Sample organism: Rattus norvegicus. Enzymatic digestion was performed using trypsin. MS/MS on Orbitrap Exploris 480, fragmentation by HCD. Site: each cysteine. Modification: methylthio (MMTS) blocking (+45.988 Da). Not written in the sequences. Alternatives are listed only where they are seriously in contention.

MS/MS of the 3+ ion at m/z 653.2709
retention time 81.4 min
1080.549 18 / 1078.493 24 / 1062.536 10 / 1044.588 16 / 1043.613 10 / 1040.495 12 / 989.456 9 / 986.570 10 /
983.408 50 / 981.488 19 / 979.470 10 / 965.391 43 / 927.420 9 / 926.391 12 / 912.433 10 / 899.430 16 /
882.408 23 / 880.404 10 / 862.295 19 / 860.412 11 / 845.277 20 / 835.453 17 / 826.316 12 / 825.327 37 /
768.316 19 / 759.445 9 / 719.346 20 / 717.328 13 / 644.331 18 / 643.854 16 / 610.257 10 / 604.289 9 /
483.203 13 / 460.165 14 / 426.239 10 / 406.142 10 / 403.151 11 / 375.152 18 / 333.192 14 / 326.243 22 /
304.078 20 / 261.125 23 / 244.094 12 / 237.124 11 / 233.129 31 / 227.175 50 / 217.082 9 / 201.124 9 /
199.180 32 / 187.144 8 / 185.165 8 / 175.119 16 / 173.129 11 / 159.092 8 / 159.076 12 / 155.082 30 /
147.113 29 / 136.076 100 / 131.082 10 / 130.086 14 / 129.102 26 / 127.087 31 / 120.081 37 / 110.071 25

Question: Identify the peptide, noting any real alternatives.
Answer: {"GPCVSENEIGTGGTCQWK": "confident"}

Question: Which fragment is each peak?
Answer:
a2	127.087
y1-H2O	129.102
y1-NH3	130.086
y1	147.113
b2	155.082
imm(W)	159.092
b3	304.078
y2	333.192
a4	375.152
b4	403.151
internal SENE	460.165
y9-H2O 2+	483.203
y6	768.316
b8-NH3	845.277
y8	926.391
y9-H2O	965.391
y9	983.408

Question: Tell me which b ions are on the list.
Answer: b2, b3 and b4.

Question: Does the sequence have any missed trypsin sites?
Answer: No missed cleavages.